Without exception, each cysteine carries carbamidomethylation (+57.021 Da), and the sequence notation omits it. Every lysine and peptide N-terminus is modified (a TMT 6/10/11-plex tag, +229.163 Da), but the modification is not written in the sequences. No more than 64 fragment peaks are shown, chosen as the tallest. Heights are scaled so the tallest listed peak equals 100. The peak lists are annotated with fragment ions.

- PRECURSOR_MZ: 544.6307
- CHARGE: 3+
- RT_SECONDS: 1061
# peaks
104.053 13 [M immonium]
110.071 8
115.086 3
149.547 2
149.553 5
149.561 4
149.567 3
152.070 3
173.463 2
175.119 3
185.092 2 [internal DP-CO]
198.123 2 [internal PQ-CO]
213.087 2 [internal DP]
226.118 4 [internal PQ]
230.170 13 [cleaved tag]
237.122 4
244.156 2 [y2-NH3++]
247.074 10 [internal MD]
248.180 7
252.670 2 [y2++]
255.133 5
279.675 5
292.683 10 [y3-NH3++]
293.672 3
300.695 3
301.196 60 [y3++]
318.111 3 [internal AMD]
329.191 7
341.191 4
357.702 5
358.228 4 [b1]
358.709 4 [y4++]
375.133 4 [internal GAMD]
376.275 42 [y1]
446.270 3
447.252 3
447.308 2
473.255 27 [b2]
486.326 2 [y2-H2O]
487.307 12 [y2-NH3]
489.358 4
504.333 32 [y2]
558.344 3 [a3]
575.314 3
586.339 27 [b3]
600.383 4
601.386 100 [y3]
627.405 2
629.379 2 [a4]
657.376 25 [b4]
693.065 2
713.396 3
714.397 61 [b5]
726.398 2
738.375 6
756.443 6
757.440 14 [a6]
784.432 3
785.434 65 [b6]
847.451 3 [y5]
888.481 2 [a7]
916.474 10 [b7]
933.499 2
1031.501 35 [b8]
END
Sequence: QDIAGAMDPQK [99%]
Modified residues: only the fixed ones
Theoretical neutral mass: 1630.8754 Da
Mass error: -3.2 ppm
Explained intensity: 83%
Precursor neutral mass: 1630.870 Da
Order not fixed by the main ion series: none

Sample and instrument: Sample source (organism): Thermochaetoides thermophila. Conditions of this sample: strain: CGMCC 3.17990; material: mycelium; medium: CCM medium; time: 3 days growth; temperature: 30, 50 and 55 °C mixed in one TMT set; fraction: 13. For digestion, trypsin was used. MS2 spectra: HCD, acquired on Q Exactive Plus.